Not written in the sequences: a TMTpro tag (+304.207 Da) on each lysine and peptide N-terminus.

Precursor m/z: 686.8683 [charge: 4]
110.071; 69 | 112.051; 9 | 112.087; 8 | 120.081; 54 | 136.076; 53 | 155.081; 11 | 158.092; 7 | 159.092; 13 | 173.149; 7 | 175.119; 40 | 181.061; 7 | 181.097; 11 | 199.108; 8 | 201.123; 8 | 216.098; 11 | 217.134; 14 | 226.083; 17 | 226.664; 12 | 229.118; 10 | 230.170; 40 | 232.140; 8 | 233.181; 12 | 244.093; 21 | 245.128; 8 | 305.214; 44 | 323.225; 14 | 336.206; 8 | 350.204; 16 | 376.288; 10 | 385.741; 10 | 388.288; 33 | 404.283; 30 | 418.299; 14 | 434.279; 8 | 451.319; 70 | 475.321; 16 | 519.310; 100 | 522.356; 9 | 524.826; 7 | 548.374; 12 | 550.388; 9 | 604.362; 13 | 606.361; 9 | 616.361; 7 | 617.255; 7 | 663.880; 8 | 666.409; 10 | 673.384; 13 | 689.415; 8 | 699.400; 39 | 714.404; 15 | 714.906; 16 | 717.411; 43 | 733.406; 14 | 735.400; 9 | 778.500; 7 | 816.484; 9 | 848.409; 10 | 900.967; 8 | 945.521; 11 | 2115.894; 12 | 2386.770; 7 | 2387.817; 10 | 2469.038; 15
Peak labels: 451.32 -> y1, 550.39 -> y2, 778.50 -> y4, 524.83 -> y6 2+, 663.88 -> y8 2+, 714.40 -> y9 2+, 404.28 -> b1, 519.31 -> b2, 616.36 -> b3, 717.41 -> b4, 816.48 -> b5, 945.52 -> b6, 699.40 -> b4-H2O, 376.29 -> a1, 689.42 -> a4, 112.09 -> Imm-R-NH3, 120.08 -> Imm-F, 305.21 -> tag ion, 714.91 -> y9 2+ isotope
Assignment: VDPTVENEETFMNRVEVK
How sure: near certain, 99%
Error: +3.4 ppm
Share of listed intensity explained: 43%
Protein's organism: Homo sapiens
Observed mass: 2743.444 Da
Residues whose order the peaks leave open: N7-E9, F11-M12, N13-R14, V15-E16

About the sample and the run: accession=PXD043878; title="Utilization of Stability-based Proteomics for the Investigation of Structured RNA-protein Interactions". The sample analysed here came from Homo sapiens. Sample conditions: strain: LNCaP; material: nuclear lysate. Enzymatic digestion was performed using trypsin. MS/MS on Orbitrap Exploris 480, fragmentation by HCD.